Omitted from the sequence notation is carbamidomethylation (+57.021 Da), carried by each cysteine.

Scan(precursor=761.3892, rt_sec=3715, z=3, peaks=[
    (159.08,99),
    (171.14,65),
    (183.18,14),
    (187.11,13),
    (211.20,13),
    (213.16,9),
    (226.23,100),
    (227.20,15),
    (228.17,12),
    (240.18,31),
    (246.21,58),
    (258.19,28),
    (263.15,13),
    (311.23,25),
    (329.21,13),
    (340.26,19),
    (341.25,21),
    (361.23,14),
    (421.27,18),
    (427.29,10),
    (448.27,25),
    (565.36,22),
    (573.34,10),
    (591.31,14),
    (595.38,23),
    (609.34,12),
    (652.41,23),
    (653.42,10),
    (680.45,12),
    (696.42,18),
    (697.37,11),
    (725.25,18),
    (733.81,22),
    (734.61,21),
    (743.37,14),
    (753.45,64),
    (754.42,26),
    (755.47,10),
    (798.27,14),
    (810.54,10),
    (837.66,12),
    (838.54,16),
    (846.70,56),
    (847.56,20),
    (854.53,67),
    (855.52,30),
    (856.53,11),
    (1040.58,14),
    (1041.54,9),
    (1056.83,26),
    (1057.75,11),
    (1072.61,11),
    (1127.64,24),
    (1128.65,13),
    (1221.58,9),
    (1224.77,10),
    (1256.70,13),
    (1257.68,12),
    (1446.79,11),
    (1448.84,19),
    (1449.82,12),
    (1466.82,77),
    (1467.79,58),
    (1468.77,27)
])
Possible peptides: {"AVSAFDPKPLESWTGTFSDVK": "99%"}
Elemental formula: C105H156N24O33
Calculated mass: 2281.1267 Da
Mass error: +8.4 ppm
Explained intensity: 62%
Cleavages seen: 16 of 20
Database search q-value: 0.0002
From protein: Procyclic form surface glycoprotein (Tb10.26.0790, Q389L7)
Explained peaks: 246.21 (y2), 361.23 (y3), 448.27 (y4), 595.38 (y5), 696.42 (y6), 753.45 (y7), 854.53 (y8), 1040.58 (y9), 1127.64 (y10), 1256.70 (y11), 1466.82 (y13), 733.81 (y13 2+), 798.27 (y14 2+), 846.70 (y15 2+), 1056.83 (y19 2+), 171.14 (b2), 258.19 (b3), 329.21 (b4), 591.31 (b6), 837.66 (y15-H2O 2+), 240.18 (b3-H2O), 311.23 (b4-H2O), 573.34 (b6-H2O), 159.08 (immonium W), 754.42 (y7 M+1), 855.52 (y8 M+1), 1041.54 (y9 M+1), 1128.65 (y10 M+1), 1257.68 (y11 M+1), 1467.79 (y13 M+1)

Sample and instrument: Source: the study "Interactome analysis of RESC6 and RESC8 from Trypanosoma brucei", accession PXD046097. Biological source: Trypanosoma brucei. Sample conditions: strain: procyclic form 29-13; material: mitochondrial extract; extract: streptavidin pulldown of biotinylated proteins; genotype: RESC8-TurboID, RESC14 RNAi. Proteins were subjected to digestion with trypsin. Recorded with HCD fragmentation (instrument: Orbitrap Fusion Lumos). Fragments were measured at unit resolution, so match them within 0.5 m/z.